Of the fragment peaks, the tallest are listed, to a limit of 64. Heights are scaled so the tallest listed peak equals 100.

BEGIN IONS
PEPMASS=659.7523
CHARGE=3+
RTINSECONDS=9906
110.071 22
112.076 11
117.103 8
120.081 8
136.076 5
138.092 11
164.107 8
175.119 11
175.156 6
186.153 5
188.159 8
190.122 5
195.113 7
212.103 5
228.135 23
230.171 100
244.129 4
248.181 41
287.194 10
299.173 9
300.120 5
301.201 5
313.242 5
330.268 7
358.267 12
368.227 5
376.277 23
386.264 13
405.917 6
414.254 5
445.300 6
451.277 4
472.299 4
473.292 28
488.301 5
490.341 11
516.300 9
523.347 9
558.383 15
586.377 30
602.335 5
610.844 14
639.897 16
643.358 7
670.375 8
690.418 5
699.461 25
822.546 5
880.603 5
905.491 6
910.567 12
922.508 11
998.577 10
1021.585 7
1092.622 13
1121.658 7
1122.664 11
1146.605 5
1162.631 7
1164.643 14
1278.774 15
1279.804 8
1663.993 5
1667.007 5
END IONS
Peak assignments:
  376.28 y1 +K(tmt)
  523.35 y2 +F
  880.60 y3 +K(tmt)
  490.34 y4^2+ +V
  1278.77 y7 +PSD
  639.90 y7^2+
  287.19 b1 +(tmt)-G
  386.26 b2 +V
  473.29 b3 +S
  586.38 b4 +L
  699.46 b5 +L
  998.58 b8 +PSD
  358.27 a2
  445.30 a3
  558.38 a4
  300.12 int(PSD)
  120.08 immonium F
  230.17 intact tag
Matches:
  (tmt)-GVSLLPSDVK(tmt)FK(tmt): secure
Elemental formula: C84[13C]12H160N17[15N]3O23 | Monoisotopic mass: 1976.2279 Da | Precursor error: +3.6 ppm | Explained intensity: 46% | Protein: Putative helicase MOV-10 (Mov10, P23249) | Protein positions: 481-492 | Protein's organism: Mus musculus | Measured neutral mass: 1976.235 Da

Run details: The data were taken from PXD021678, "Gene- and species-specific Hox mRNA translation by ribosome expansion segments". The biological material was derived from Mus musculus. The sample: strain: C3H/10T1/2; material: cell lysate; extract: 4xS1m aptamer RNA pulldown, RNase A eluate. Digestion protease: trypsin. Tandem mass spectra were obtained on LTQ Orbitrap Elite by means of HCD fragmentation.